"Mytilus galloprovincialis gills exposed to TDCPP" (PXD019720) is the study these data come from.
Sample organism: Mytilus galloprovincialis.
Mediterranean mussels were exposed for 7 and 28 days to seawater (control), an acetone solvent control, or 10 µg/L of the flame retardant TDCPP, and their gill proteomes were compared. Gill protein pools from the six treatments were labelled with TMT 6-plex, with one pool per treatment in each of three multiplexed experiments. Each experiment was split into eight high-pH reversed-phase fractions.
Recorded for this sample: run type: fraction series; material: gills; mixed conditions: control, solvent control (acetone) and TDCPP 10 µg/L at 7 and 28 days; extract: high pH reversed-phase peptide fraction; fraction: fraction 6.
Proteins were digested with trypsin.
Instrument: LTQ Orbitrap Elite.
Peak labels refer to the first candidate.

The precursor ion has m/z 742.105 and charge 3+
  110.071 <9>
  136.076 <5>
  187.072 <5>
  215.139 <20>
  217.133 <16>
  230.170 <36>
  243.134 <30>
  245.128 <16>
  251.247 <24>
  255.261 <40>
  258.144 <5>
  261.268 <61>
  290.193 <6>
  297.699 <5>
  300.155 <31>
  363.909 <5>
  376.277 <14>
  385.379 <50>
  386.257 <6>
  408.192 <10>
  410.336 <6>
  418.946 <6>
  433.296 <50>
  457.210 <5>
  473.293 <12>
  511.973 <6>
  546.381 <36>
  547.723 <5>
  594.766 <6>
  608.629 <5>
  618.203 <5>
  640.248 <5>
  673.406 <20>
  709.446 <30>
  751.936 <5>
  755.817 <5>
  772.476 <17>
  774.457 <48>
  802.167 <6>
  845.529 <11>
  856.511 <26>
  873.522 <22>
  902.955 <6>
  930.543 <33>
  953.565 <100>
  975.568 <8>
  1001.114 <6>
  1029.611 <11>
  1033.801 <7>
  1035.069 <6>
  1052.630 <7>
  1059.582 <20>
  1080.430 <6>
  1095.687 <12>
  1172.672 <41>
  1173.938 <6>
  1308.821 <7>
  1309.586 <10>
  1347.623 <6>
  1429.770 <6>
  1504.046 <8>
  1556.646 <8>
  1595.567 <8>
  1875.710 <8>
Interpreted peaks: y1 (376.277); y2 (433.296); y3 (546.381); y4 (709.446); y5 (856.511); y6 (953.565); y7 (1052.630); b2 (243.134); b3 (300.155); b9 (1172.672); a2 (215.139); internal GVT (258.144); internal PFY (408.192); internal SLK[TMT6plex]D (673.406); immonium Y (136.076); whole tag (230.170)
Assignment: IEGVTSLK[TMT6plex]DVPFYLGK[TMT6plex]
How sure: confident, 99%
Elemental formula: C99[13C]8H172N20[15N]2O28
Intensity explained: 43%
Cleavages seen: 9 of 15
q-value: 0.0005
From protein: Large ribosomal subunit protein eL33 (MGAL_10B075712, A0A8B6D618)
Location: 40-55
Protein's organism: Mytilus galloprovincialis
Measured neutral mass: 2223.293 Da